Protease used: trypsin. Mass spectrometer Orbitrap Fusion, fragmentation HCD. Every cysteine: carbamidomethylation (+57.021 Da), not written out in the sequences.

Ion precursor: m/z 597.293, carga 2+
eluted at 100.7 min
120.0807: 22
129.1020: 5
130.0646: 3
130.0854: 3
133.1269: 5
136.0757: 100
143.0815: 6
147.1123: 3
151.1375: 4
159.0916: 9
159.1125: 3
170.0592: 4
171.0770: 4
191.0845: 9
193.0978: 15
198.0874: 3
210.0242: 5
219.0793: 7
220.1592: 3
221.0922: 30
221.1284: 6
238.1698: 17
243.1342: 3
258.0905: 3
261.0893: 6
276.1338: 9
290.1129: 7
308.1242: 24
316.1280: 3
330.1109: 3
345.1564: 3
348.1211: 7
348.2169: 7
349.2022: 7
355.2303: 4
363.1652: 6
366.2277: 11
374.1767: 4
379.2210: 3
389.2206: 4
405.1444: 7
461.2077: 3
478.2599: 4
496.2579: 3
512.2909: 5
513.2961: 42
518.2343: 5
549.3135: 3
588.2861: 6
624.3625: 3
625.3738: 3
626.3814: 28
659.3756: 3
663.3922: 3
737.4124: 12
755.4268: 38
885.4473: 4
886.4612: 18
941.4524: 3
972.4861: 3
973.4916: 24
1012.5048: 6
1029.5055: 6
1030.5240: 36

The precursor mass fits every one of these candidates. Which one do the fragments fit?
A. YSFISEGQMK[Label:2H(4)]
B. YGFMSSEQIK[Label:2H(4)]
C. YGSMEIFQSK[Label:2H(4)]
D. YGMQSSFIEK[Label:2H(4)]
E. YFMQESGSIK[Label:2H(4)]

Select C (YGSMEIFQSK[Label:2H(4)]). Match counts for b and y ions: 2 for A, 4 for B, 11 for C, 4 for D and 3 for E.

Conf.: 99%
Peak assignments: {"120.0807": "F immonium", "133.1269": "y(1)-H2O+", "136.0757": "Y immonium", "151.1375": "y(1)+", "191.0845": "int. SM-CO", "193.0978": "a(2)+", "219.0793": "int. SM", "220.1592": "y(2)-H2O+", "221.0922": "b(2)+", "238.1698": "y(2)+", "243.1342": "int. EI", "261.0893": "int. ME", "276.1338": "int. FQ", "290.1129": "b(3)-H2O+", "308.1242": "b(3)+", "330.1109": "int. SME-H2O", "345.1564": "int. FQS-H2O", "348.1211": "int. SME", "348.2169": "y(3)-H2O+", "349.2022": "y(3)-NH3+", "363.1652": "int. FQS", "366.2277": "y(3)+", "374.1767": "int. MEI", "389.2206": "int. IFQ", "405.1444": "int. GSME", "461.2077": "int. SMEI", "513.2961": "y(4)+", "588.2861": "prec-H2O++", "626.3814": "y(5)+", "737.4124": "y(6)-H2O+", "755.4268": "y(6)+", "886.4612": "y(7)+", "973.4916": "y(8)+", "1012.5048": "y(9)-H2O+", "1030.5240": "y(9)+"}